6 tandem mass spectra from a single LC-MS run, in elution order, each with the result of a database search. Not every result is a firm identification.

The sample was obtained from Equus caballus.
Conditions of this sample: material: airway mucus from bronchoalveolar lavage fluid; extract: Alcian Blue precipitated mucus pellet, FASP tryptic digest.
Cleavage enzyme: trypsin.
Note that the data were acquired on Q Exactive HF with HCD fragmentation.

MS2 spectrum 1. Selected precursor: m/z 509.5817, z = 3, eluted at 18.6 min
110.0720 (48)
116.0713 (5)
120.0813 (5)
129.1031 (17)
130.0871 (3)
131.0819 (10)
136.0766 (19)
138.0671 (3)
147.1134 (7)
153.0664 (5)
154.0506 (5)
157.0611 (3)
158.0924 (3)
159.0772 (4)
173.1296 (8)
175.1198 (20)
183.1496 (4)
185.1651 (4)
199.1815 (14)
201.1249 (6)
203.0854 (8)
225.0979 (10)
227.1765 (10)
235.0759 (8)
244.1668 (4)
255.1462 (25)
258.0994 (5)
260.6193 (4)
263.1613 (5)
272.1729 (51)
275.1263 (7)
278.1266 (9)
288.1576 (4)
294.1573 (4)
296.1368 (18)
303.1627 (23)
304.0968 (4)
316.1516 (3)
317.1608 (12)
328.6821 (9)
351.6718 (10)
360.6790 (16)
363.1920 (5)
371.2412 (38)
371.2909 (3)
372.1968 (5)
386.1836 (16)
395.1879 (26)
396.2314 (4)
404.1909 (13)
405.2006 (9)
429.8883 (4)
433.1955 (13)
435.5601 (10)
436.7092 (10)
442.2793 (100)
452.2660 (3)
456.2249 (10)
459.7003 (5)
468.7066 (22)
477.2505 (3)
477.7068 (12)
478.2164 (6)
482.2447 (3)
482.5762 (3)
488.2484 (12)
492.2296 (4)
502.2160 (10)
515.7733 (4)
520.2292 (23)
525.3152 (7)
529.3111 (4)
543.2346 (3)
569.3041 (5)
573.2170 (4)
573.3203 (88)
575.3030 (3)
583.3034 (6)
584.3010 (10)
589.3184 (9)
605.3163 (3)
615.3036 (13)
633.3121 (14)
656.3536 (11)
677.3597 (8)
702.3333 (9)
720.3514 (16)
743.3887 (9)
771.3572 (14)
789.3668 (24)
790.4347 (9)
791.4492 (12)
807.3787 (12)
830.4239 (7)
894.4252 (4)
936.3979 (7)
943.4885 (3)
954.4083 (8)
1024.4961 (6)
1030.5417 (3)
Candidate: SAHHSLSSM(+15.99)MAVPR (fairly confident, 95%)
Formula: C62H103N21O20S2
Matched intensity: 69%
Protein: Immunoglobulin heavy constant mu (IGHM, H9GZQ9)
Explained peaks: 442.2793 y4, 573.3203 y5, 272.1729 y2, 110.0720 imm H, 371.2412 y3, 395.1879 b8-H2O++, 255.1462 y2-NH3, 789.3668 b8-H2O, 520.2292 b5, 468.7066 b9-H2O++, 175.1198 y1, 296.1368 b3, 360.6790 b7++, 720.3514 b7, 633.3121 b6, 404.1909 b8++, 433.1955 b4, 615.3036 b6-H2O, 488.2484 parent-CH4SO+++, 807.3787 b8, 477.7068 b9++, 317.1608 b6++, 656.3536 y6-CH4SO, 131.0819 a2, 225.0979 int. HS, 502.2160 b5-H2O, 351.6718 b7-H2O++, 702.3333 b7-H2O, 405.2006 a4, 743.3887 y7-CH4SO, 278.1266 b3-H2O, 173.1296 int. SL-CO, 203.0854 int. MA, 954.4083 b9, 235.0759 int. SM(+15.99), 275.1263 int. HH, 936.3979 b9-H2O, 830.4239 y8-CH4SO, 201.1249 int. SL, 159.0772 b2, 894.4252 y8, 288.1576 int. SLS, 260.6193 b5++, 158.0924 y1-NH3, 605.3163 a6, 543.2346 b10++, 1030.5417 y10-CH4SO

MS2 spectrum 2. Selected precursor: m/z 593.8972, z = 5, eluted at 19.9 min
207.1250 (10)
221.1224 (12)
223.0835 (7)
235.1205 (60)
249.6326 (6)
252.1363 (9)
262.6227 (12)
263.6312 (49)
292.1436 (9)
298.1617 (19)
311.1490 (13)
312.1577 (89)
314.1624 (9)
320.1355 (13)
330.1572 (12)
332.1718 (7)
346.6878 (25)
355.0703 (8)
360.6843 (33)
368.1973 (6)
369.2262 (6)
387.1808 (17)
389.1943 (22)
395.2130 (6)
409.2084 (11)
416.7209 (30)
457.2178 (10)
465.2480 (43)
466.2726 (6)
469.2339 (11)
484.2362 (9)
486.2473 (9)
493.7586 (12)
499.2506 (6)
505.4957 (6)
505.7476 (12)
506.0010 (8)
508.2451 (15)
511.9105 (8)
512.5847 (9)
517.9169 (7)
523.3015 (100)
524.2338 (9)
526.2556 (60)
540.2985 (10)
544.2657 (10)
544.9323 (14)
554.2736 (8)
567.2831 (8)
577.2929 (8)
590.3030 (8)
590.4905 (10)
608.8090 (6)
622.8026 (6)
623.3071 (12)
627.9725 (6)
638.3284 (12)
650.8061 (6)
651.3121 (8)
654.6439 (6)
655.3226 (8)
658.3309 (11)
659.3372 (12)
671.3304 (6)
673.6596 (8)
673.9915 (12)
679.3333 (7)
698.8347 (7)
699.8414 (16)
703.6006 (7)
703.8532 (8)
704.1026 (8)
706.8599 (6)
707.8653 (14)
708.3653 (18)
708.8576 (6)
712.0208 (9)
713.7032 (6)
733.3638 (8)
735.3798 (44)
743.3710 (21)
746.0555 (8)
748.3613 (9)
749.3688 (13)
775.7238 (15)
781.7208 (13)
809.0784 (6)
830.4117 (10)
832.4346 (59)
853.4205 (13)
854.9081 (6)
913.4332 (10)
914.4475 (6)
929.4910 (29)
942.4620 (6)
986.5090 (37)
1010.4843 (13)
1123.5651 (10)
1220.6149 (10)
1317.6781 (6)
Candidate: unknown

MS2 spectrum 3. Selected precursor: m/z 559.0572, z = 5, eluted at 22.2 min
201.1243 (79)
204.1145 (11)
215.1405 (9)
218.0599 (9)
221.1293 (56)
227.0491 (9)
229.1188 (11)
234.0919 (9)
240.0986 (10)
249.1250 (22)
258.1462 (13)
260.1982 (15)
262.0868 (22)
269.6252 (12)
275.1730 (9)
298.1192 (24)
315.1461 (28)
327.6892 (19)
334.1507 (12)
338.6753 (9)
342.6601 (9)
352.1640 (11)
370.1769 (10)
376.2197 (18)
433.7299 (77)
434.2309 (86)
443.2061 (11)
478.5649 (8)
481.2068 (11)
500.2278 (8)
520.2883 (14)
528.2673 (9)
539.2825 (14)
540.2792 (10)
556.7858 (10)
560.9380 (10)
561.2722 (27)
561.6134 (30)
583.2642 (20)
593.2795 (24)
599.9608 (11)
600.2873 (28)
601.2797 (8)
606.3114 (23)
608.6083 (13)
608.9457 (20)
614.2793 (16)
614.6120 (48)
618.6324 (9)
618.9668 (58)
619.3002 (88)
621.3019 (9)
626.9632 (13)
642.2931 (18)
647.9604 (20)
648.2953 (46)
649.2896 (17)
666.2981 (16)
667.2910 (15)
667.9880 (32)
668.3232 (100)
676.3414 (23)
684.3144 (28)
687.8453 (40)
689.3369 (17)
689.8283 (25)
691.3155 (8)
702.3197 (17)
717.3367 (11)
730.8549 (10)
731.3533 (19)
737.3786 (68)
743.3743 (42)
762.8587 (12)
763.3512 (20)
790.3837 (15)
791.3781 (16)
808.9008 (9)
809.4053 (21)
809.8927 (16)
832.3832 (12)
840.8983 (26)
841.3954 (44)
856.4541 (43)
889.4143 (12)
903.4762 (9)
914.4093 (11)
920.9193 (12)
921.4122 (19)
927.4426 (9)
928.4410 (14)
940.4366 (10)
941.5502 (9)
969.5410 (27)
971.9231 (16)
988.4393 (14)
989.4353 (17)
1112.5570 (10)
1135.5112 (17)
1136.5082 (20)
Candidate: WQQGTTFTC(+57.02)GVM(+15.99)HEALHN(+0.98)HYTQK (fairly confident, 95%)
Formula: C121H175N35O38S2
Matched intensity: 27%
Protein: Immunoglobulin gamma 1 heavy chain constant region (IGHC1, Q95M34)
Explained peaks: 614.6120 y15+++, 648.2953 y16+++, 841.3954 y14++, 315.1461 b2, 684.3144 b6-H2O, 561.2722 y14+++, 689.8283 y11++, 298.1192 b2-NH3, 676.3414 y5, 583.2642 b5-H2O, 763.3512 y12++, 921.4122 y15++, 731.3533 y12-CH4SO++, 376.2197 y3, 702.3197 b6, 971.9231 y16++, 791.3781 y6, 928.4410 y7, 539.2825 y4, 258.1462 y2-NH3, 889.4143 y15-CH4SO++, 832.3832 y14-H2O++, 443.2061 b3, 1112.5570 y9, 556.7858 y9++, 338.6753 y5++, 621.3019 y10++, 275.1730 y2, 500.2278 b4, 601.2797 b5

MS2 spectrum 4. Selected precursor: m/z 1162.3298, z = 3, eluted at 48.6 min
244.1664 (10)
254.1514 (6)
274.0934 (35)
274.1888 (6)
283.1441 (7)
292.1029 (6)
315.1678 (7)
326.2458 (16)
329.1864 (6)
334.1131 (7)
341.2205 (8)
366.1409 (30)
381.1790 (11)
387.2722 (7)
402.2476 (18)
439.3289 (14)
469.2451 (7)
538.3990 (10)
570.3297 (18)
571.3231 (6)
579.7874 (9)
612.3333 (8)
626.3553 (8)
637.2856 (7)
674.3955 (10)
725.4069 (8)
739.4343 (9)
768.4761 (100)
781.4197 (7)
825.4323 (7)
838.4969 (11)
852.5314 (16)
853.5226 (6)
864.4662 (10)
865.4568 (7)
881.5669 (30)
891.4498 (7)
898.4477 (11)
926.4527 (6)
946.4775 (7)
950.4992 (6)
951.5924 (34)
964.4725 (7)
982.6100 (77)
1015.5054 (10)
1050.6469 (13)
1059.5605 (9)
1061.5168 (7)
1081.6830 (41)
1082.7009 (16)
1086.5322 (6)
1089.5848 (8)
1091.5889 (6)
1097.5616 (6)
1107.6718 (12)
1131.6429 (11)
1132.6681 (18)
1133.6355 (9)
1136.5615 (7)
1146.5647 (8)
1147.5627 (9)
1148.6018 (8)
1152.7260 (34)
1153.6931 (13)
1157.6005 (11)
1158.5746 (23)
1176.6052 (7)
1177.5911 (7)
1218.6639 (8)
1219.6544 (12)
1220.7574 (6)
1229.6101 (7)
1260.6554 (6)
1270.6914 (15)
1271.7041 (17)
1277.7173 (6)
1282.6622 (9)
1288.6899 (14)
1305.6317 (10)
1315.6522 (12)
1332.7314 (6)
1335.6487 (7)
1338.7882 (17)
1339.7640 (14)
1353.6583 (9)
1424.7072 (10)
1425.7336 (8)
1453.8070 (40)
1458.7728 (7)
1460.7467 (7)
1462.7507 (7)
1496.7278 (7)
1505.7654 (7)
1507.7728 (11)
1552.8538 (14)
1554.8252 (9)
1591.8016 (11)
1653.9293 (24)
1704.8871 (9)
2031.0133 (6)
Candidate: LLVIVADQVVGLTQ(+0.98)GPQVTVDGEAVTLPVAVGAVR (doubtful, 35%); else LLVIVADQVVGLTQGPQ(+0.98)VTVDGEAVTLPVAVGAVR (doubtful, 30%); else LLVIVADQVVGLTQGPQVTVDGEAVTLPVAVGAVR via the M+1 peak (doubtful, 25%)
Protein: Fc gamma binding protein (FCGBP, A0A3Q2I7S8)
Explained peaks (first sequence): 768.4761 y8, 982.6100 y10, 1081.6830 y11, 1453.8070 y15, 951.5924 b9, 1152.7260 y12, 881.5669 y9, 1653.9293 y17, 402.2476 y4, 1338.7882 y14, 852.5314 b8, 326.2458 b3, 1552.8538 y16, 439.3289 b4, 1050.6469 b10, 1107.6718 b11, 538.3990 b5, 283.1441 int. GPQ, 1220.7574 b12, 274.1888 y2, 329.1864 int. QVT

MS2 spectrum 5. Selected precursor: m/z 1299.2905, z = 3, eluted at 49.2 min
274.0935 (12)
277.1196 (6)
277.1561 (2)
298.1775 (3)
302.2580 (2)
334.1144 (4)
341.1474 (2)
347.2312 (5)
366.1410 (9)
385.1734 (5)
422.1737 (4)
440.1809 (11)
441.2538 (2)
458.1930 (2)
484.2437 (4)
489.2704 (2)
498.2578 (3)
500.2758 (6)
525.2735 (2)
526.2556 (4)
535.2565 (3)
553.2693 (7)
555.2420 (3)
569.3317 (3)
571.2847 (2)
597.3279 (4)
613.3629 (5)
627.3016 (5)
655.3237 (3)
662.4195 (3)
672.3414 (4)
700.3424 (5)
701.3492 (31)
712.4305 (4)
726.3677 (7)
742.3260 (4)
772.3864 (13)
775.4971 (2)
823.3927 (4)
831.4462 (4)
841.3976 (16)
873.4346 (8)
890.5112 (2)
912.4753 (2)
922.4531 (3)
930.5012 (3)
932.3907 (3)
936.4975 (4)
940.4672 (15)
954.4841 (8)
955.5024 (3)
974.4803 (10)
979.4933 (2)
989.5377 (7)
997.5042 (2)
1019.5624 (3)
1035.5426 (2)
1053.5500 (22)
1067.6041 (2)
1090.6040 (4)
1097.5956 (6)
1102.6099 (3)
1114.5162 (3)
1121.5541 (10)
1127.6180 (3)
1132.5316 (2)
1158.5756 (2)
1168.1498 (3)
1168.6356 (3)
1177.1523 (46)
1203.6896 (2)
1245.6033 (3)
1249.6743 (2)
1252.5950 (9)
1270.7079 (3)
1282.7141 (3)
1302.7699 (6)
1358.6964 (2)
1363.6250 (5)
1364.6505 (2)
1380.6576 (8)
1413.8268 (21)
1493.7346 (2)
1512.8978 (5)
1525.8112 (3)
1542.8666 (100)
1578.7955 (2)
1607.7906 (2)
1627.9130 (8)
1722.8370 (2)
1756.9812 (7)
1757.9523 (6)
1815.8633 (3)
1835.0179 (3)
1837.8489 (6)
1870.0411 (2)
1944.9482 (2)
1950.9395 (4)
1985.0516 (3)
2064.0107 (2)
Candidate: EFYLFPTVFDENESLLLDDNIQMFTTAPDQVDK via the M+1 peak (fairly confident, 95%)
Formula: C177H260N38O59S
Matched intensity: 28%
Protein: Ceruloplasmin (CP, F6PQ46)
Explained peaks: 701.3492 y6, 772.3864 y7, 440.1809 b3, 1121.5541 y10, 974.4803 y9, 1252.5950 y11, 873.4346 y8, 1380.6576 y12, 553.2693 b4, 277.1196 b2, 1837.8489 y16, 385.1734 int. TAPD, 700.3424 b5, 1363.6250 y12-NH3, 422.1737 b3-H2O, 1950.9395 y17, 672.3414 a5, 555.2420 int. PDQVD, 1245.6033 y22-NH3++, 298.1775 int. PTV, 535.2565 b4-H2O, 489.2704 y4, 525.2735 a4, 341.1474 int. PDQ, 1944.9482 b16, 979.4933 b8-H2O, 997.5042 b8, 1493.7346 y13, 458.1930 int. LDDN, 2064.0107 y18, 1607.7906 y14

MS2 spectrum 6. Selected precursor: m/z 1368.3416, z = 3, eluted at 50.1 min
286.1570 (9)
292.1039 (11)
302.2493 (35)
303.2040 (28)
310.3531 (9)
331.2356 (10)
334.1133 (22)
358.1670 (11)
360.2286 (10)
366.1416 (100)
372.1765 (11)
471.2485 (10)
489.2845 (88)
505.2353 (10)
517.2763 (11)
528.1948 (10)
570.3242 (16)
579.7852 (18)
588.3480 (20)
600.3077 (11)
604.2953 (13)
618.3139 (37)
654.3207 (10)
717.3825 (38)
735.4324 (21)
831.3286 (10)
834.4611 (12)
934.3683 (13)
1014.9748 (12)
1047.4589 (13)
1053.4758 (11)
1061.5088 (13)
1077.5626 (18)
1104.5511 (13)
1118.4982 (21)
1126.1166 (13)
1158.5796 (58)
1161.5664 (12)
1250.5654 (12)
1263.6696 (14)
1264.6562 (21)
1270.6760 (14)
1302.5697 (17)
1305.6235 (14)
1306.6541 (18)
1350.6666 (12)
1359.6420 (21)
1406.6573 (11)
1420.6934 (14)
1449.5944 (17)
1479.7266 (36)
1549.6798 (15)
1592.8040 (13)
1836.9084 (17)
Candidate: FVIEEVPGEFMQEDLATDDVMLLDTWDQVFVWVGK via the M+2 peak (fairly confident, 90%)
Formula: C189H278N40O58S2
Matched intensity: 36%
Explained peaks: 489.2845 y4, 717.3825 b6, 618.3139 b5, 1479.7266 y12, 303.2040 y3, 735.4324 y6, 588.3480 y5, 1077.5626 y9, 1836.9084 y15, 1263.6696 y10, 1592.8040 y13, 600.3077 b5-H2O, 1406.6573 b12, 372.1765 int. IEE, 471.2485 int. VIEE, 360.2286 b3